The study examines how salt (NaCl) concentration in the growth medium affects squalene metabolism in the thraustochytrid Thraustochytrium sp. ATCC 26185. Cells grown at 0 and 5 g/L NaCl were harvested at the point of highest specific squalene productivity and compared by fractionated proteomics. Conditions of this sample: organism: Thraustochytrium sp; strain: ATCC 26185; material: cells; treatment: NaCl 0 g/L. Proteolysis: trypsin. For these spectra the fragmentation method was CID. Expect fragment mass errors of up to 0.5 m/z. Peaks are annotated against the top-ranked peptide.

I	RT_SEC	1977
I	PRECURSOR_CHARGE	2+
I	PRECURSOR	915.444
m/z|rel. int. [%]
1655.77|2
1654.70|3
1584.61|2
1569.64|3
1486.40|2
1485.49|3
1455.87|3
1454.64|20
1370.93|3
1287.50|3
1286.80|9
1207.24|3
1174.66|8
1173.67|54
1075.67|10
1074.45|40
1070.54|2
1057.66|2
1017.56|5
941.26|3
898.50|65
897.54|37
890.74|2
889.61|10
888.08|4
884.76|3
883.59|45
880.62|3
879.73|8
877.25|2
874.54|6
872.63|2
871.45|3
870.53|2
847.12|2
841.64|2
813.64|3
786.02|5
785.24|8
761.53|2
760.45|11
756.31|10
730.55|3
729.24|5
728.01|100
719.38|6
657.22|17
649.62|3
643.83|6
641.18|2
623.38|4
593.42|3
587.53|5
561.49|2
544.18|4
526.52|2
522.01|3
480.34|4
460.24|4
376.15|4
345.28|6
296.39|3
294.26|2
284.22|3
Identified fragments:
y3: 345.28
b3: 376.15
y4: 460.24
b5: 544.18
y10^2: 587.53
y5: 623.38
y11^2: 643.83
b6: 657.22
y13^2: 728.01
b7: 756.31
y6: 760.45
y6 iso1: 761.53
b8: 813.64
y7-H2O: 871.45
y7-H2O iso1: 872.63
y7: 889.61
y7 iso1: 890.74
y8: 1017.56
b10: 1070.54
y9: 1074.45
y10: 1173.67
y10 iso1: 1174.66
y11: 1286.80
y13: 1454.64
b14: 1584.61
Peptide matches:
1. M(ox)LDPAIVGQEHYDVAR | almost certain, 99%
Modified residues: oxidation on M1
Monoisotopic mass: 1828.8778 Da
Explained intensity: 55%
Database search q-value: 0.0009
Residues the ladder does not order: M1-D3, P4-A5, A15-R16